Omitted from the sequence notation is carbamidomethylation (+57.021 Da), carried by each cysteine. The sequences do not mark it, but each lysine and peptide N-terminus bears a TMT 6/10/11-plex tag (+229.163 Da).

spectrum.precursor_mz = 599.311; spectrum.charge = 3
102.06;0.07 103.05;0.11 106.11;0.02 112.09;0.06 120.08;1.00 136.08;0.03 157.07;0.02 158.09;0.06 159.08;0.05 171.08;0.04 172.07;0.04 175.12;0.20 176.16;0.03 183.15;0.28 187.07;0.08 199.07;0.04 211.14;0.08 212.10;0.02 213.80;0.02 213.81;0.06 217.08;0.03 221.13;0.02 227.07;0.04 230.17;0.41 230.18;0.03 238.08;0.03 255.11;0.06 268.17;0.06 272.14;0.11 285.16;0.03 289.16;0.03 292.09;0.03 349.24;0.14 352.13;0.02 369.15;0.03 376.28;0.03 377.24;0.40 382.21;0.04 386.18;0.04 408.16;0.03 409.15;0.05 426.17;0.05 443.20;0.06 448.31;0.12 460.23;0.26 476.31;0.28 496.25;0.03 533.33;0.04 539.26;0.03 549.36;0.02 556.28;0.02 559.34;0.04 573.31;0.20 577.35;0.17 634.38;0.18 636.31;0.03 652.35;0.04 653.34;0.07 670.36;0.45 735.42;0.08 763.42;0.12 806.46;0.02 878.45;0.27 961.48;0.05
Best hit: FVTGEDTFPLGNNR
Match confidence: 0.99
Also possible: none
Molecular formula: C77[13C]4H123N20[15N]O25; Theoretical neutral mass: 1794.9104 Da; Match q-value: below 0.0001; Protein match: Tyrosyl-DNA phosphodiesterase 1 (Tdp1, Q9VQM4); Location: 536-549; Observed mass: 1794.911 Da
Identified fragments: y1 (175.12), y2 (289.16), y4 (460.23), y5 (573.31), y6 (670.36), b1 (377.24), b2 (476.31), b3 (577.35), b4 (634.38), b5 (763.42), b6 (878.45), y1-NH3 (158.09), y2-NH3 (272.14), y3-NH3 (386.18), y4-NH3 (443.20), y5-NH3 (556.28), y6-NH3 (653.34), b3-H2O (559.34), b7-H2O (961.48), a1 (349.24), a2 (448.31), a3 (549.36), a5 (735.42), int(TG) (159.08), int(GN) (172.07), int(PL-CO) (183.15), int(GE) (187.07), int(DT-H2O) (199.07), int(PL) (211.14), int(DT) (217.08), int(PLG) (268.17), int(LGN) (285.16), int(PLGN) (382.21), int(PLGNN) (496.25), E immonium (102.06), R-NH3 immonium (112.09), F immonium (120.08), intact tag (230.17)

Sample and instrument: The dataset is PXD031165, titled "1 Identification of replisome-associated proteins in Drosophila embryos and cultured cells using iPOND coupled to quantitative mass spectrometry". The specimen is from Drosophila melanogaster. Sample conditions: material: whole embryos; time: 3-5 h after egg laying (post-MZT); extract: iPOND streptavidin pull-down of EdU-labelled nascent chromatin; multiplexed conditions: EdU pulse and thymidine chase replicates. Proteins were subjected to digestion with trypsin. The technique used to fragment the peptides was HCD.